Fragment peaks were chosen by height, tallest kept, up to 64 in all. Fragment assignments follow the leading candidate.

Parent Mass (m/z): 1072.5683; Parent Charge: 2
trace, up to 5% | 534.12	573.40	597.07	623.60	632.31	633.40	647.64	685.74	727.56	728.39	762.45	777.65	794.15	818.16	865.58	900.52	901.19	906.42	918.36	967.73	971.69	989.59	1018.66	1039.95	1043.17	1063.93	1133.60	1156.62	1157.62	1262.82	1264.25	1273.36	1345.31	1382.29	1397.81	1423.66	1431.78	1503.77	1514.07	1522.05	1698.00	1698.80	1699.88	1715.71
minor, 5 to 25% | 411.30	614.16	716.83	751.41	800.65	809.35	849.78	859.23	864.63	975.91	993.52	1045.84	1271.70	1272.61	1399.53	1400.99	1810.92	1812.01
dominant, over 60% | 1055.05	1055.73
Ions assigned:
ion	m/z
y3 +TYK	411.30
y6 +QLV	751.41
y7 +L	864.63
y8 +E	993.52
y9 +Y	1156.62
y10 +D	1271.70
y11 +K	1399.53
y14 +NAI	1698.00
y15 +I	1810.92
b5	632.31
b5-H2O	614.16
b9-H2O	1133.60
b12-H2O	1503.77
y7 M+1	865.58
y9 M+1	1157.62
y10 M+1	1272.61
y15 M+1	1812.01
Candidate sequences:
  [+42.0106]-QYINAIKDYELQLVTYK (75%)
  other (25%)

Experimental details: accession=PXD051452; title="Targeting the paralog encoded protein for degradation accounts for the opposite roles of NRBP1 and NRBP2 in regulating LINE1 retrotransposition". The sample under study is from Homo sapiens. Digestion: trypsin. Fragment m/z values are accurate only to about 0.5.